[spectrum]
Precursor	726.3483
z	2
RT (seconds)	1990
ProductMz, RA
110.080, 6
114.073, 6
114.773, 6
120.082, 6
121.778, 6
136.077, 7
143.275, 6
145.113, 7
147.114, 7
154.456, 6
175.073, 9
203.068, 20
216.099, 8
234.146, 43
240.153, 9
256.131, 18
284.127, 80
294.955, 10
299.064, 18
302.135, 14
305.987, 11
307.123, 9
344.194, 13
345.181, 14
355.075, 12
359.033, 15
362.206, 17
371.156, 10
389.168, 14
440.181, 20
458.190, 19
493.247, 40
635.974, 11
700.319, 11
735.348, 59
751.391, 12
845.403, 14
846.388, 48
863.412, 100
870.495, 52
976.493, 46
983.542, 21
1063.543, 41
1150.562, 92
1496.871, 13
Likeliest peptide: N(+0.98)SVSSIQNQMQSK
Confidence: 99%
Backbone bonds with an ion: 10 of 12
From protein: CDC42 small effector protein 2 (CDC42SE2, Q9NRR3)
Organism: Homo sapiens
Matched peaks: y7 (863.412), y10 (1150.562), b3-H2O (284.127), y6 (735.348), y7-NH3 (846.388), y8 (976.493), y2 (234.146), y4 (493.247), b2 (203.068), b5-H2O (458.190), y3 (362.206), y7-H2O (845.403), b3 (302.135), y3-NH3 (345.181), b4 (389.168), y3-H2O (344.194), b7-NH3 (700.319), b4-H2O (371.156), a2 (175.073), internal QS (216.099), y1 (147.114)

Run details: Organism(s): Homo sapiens. Fragmentation = HCD.